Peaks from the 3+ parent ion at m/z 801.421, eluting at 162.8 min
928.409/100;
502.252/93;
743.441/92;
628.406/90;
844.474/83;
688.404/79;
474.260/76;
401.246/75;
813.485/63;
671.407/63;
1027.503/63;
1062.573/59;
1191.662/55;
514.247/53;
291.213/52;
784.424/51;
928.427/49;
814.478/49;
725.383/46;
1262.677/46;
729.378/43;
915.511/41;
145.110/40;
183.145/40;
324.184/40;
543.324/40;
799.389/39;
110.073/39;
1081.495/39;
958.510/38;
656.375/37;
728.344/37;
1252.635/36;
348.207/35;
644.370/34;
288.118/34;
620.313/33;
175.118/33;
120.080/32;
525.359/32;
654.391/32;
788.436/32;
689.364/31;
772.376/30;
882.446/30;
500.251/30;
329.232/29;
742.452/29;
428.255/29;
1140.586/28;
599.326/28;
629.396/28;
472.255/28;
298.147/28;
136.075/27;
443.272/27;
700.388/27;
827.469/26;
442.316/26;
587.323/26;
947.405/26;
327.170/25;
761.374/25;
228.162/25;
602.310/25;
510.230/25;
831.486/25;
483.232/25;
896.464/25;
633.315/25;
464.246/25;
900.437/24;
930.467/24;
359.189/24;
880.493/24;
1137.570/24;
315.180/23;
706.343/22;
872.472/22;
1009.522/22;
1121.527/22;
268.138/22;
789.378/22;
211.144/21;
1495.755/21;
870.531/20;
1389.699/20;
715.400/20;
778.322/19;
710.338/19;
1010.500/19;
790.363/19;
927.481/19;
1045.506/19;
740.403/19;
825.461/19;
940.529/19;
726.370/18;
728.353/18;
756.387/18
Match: (+144.10)-YGHPEAEVLAEFAGVTLEGLR
Confidence: very high
Mods: an iTRAQ 4-plex tag on the N-terminus | Elemental formula: C106[13C]3H168N27[15N]O33 | Calculated mass: 2401.2400 Da | Intensity explained: 28% | Cleavages seen: 12 of 20 | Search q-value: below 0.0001 | From protein: Isoleucine--tRNA ligase (ileS, A0A2W1K678) | Order not shown by the fragments: Y1-H3, P4-E5, A10-E11, G14-V15, T16-L17, E18-L20
Labelled peaks:
Imm-H: 110.073
Imm-F: 120.080
Imm-Y: 136.075
whole tag: 145.110
y1+: 175.118
y4+: 474.260
b3+: 502.252
b8++: 514.247
y11-H2O++: 587.323
y6+: 688.404
b5-H2O+: 710.338
b5+: 728.344
b6+: 799.389
y8-NH3+: 827.469
y8+: 844.474
y9+: 915.511
b7+: 928.427
b8+: 1027.503
y10+: 1062.573
b9+: 1140.586
y12+: 1262.677

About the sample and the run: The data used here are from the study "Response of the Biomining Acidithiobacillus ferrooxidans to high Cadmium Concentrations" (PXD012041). Sampled organism(s): Acidithiobacillus ferrooxidans ATCC 53993. Protease: trypsin. Measured on TripleTOF 5600.